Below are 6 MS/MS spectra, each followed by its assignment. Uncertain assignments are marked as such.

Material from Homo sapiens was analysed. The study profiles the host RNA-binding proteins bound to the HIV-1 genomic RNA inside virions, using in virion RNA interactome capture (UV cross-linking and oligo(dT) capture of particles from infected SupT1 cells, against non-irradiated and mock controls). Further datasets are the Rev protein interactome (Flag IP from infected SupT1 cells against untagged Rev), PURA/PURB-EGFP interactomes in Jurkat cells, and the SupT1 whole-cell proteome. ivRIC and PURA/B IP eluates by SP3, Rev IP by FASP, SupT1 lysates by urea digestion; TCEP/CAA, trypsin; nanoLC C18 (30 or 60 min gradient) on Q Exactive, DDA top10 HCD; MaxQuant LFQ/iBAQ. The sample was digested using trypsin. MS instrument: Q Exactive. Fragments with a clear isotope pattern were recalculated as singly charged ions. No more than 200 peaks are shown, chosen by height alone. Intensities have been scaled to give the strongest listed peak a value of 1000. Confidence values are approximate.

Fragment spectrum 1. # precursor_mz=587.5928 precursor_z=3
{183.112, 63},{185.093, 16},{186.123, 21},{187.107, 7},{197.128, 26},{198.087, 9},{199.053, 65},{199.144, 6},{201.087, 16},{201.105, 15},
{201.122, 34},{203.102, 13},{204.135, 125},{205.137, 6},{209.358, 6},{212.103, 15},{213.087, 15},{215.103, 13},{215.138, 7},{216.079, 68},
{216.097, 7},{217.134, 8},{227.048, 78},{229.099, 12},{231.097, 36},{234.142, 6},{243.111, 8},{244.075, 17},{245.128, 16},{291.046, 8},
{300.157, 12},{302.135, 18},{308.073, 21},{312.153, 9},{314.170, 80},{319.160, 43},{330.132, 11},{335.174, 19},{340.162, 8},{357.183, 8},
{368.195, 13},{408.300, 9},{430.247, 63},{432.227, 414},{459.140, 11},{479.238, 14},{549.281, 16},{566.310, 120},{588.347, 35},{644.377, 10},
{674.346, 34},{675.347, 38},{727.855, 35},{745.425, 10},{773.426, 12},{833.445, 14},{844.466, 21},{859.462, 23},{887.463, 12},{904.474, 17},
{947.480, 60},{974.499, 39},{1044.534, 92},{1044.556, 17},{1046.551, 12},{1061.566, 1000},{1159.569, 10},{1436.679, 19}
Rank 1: C[+57.0215]M[+15.9949]NYDPNQRPFFR (very likely, 90%)
Annotated peaks:
y4: 566.31
y8: 1061.57
b2: 308.07
y4-NH3: 549.28
y6-NH3: 833.45
y7-NH3: 947.48
y8-NH3: 1044.53
y9-NH3: 1159.57
y11-NH3: 1436.68
b2-CH4SO: 244.08
int DP-CO: 185.09
int PN: 212.10
int DP: 213.09
int PF-CO: 217.13
int NQ: 243.11
int PF: 245.13
int PNQ: 340.16

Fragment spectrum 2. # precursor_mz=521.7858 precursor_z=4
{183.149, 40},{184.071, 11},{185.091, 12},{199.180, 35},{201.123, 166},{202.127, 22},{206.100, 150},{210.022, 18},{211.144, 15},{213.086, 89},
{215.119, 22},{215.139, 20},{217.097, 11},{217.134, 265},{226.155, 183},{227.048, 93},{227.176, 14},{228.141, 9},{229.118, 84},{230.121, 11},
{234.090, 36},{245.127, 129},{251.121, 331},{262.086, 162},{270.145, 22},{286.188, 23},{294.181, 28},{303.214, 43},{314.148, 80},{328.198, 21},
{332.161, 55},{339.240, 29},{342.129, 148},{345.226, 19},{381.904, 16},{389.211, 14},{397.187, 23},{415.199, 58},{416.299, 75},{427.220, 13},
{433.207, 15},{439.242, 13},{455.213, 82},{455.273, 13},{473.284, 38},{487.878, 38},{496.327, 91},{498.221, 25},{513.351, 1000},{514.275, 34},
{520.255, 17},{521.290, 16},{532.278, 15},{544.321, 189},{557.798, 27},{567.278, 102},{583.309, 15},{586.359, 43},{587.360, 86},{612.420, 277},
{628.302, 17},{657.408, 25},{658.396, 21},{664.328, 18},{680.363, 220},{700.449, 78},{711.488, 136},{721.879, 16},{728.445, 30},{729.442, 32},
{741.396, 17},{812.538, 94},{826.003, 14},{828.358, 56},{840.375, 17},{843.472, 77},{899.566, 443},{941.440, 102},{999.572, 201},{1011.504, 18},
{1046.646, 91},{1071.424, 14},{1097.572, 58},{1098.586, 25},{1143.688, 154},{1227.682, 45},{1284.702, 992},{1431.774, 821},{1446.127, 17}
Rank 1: VTGVTNYVM[+15.9949]QYVTVPLRK (very likely, 90%)
Annotated peaks:
y2: 303.21
y3: 416.30
y4: 513.35
y5: 612.42
y7: 812.54
b2: 201.12
y2-NH3: 286.19
y4-NH3: 496.33
b2 iso1: 202.13

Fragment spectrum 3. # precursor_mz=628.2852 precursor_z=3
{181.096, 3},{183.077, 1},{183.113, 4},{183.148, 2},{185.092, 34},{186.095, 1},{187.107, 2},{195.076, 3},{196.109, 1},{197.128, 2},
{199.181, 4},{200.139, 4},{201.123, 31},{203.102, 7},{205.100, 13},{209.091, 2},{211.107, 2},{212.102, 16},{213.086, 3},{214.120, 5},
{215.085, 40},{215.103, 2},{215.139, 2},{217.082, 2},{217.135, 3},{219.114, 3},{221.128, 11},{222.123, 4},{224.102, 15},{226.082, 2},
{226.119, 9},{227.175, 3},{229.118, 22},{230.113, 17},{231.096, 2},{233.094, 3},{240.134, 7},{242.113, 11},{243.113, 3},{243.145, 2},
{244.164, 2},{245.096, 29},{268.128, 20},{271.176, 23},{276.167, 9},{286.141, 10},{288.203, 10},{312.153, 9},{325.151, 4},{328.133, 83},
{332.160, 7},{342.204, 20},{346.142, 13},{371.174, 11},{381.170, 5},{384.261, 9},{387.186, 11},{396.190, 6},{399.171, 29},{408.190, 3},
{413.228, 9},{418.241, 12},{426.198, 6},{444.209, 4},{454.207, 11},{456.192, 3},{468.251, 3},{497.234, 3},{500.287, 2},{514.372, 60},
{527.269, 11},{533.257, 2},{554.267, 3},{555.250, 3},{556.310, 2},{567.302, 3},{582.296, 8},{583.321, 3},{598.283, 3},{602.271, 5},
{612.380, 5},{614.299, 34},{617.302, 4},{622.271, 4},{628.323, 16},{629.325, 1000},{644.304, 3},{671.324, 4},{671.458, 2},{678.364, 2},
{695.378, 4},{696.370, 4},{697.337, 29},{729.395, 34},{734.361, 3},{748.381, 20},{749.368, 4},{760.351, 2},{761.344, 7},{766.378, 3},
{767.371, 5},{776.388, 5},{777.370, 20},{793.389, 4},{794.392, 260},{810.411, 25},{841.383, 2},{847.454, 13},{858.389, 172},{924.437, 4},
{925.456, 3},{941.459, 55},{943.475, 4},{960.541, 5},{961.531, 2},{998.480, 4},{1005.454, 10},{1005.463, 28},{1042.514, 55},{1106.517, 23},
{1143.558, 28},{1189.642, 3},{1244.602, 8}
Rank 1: [+42.0106]-AMTAGTTTTFPM[+15.9949]SNHTR (near certain, 99%)
Annotated peaks:
y2: 276.17
y3: 413.23
y4: 527.27
y5: 614.30
y6: 761.34
y6++: 381.17
y7: 858.39
y8: 1005.45
y9: 1106.52
b2: 245.10
b3: 346.14
y6-CH4SO: 697.34
y7-CH4SO: 794.39
y8-CH4SO: 941.46
y9-CH4SO: 1042.51
y10-CH4SO: 1143.56
y11-CH4SO: 1244.60
y14-H2O++: 760.35
b3-H2O: 328.13
b4-H2O: 399.17
b5-H2O: 456.19
p-H2O+++: 622.27
int TAG-H2O: 212.10
int TAG: 230.11

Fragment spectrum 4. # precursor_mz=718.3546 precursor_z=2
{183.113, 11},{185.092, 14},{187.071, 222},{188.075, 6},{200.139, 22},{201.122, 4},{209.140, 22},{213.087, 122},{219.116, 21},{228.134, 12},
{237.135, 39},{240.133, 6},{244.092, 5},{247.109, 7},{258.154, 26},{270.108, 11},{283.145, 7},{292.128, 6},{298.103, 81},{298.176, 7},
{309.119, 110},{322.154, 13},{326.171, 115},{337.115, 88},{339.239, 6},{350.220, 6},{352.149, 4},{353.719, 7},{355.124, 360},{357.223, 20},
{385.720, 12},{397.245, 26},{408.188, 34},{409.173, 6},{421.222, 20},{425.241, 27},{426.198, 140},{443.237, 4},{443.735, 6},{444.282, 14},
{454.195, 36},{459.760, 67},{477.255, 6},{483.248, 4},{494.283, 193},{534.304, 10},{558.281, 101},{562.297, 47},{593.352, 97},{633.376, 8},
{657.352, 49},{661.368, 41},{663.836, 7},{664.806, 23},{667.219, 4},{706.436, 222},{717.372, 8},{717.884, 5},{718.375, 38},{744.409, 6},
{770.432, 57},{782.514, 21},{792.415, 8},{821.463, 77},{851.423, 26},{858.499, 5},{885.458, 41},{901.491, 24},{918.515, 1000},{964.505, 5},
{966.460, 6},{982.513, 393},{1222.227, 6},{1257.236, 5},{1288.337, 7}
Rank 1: [-17.0265]-QGEGVPDLVHVM[+15.9949]R (near certain, 99%)
Annotated peaks:
y2: 322.15
y3: 421.22
y4: 558.28
y5: 657.35
y6: 770.43
y6++: 385.72
y7: 885.46
y7++: 443.24
y8: 982.51
b3: 298.10
b4: 355.12
b5: 454.20
y2-CH4SO: 258.15
y3-CH4SO: 357.22
y4-CH4SO: 494.28
y5-CH4SO: 593.35
y6-CH4SO: 706.44
y6-CH4SO++: 353.72
y7-CH4SO: 821.46
y8-CH4SO: 918.52
y8-H2O: 964.51
y8-NH3++: 483.25
b4-H2O: 337.12
a3: 270.11
a5: 426.20
int GEG: 244.09
int PDL: 326.17
int LVH: 350.22
int VPDL: 425.24
int PDLVH: 562.30
int PDLVHV: 661.37

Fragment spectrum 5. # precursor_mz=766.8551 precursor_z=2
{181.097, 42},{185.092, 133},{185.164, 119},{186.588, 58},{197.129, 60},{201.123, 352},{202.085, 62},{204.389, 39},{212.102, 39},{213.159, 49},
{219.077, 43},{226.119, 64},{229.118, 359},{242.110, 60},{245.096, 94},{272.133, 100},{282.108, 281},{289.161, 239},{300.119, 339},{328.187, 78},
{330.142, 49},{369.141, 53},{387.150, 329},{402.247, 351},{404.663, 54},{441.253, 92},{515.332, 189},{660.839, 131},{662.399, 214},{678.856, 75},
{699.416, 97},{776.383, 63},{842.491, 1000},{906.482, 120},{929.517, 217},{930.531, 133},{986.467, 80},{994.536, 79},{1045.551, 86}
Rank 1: [-17.0265]-QEPSDSPM[+15.9949]FIINR (very likely, 90%)
Annotated peaks:
y2: 289.16
y3: 402.25
y4: 515.33
y5: 662.40
y7: 906.48
y2-NH3: 272.13
y7-CH4SO: 842.49
y8-CH4SO: 929.52
int PSD-H2O: 282.11
int PSD: 300.12
int PSDS: 387.15

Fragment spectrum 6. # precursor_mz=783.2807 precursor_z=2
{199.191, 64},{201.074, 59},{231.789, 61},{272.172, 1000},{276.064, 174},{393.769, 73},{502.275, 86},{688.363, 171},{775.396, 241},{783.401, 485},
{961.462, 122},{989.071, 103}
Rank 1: DC[+57.0215]NSAEAM[+15.9949]DDFM[+15.9949]K (toss-up, 60%)
Annotated peaks:
b2: 276.06